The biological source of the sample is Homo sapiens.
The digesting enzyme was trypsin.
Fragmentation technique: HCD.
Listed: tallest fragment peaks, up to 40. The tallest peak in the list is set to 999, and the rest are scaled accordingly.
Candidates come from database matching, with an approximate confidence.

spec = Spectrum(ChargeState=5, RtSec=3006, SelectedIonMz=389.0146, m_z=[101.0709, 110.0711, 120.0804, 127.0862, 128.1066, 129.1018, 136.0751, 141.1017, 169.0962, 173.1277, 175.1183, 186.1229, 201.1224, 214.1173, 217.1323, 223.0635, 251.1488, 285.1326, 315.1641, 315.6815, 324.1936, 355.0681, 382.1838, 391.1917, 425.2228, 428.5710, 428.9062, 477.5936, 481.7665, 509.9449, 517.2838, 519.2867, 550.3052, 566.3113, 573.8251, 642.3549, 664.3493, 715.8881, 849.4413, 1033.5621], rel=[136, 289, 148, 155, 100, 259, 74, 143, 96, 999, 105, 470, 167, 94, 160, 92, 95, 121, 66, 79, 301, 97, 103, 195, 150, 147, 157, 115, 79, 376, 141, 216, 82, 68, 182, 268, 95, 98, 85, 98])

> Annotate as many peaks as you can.
175.12 = y1 +R | 391.19 = y3 +SE | 519.29 = y4 +K | 324.19 = y5^2+ +K | 849.44 = y7 +SD | 425.22 = y7^2+ | 481.77 = y8^2+ +L | 1033.56 = y9 +A | 517.28 = y9^2+ | 573.83 = y10^2+ +L | 642.35 = y11^2+ +H | 428.57 = y11^3+ | 715.89 = y12^2+ +F | 477.59 = y12^3+ | 509.94 = y13^3+ +P | 201.12 = b2 +TV | 315.16 = b3 +N | 315.68 = y5-17^2+ | 173.13 = a2 | 186.12 = int. VN-28 | 214.12 = int. VN | 251.15 = int. HL | 285.13 = int. FH | 382.18 = int. PFH | 110.07 = immonium H | 120.08 = immonium F | 428.91 = y11^3+ isotope

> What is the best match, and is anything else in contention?
TVNVPFHLALSDKKSER
Reliability: 0.99

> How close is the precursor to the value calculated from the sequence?
theoretical_mz=389.0169; error=-5.8 ppm.

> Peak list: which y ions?
y1, y3, y4, y5, y7, y8, y9, y10, y11, y12 and y13.

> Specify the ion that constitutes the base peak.
The peak at m/z 173.1277 is assigned to a2, which represents the first 2 residues (TV), charge 1+, minus CO.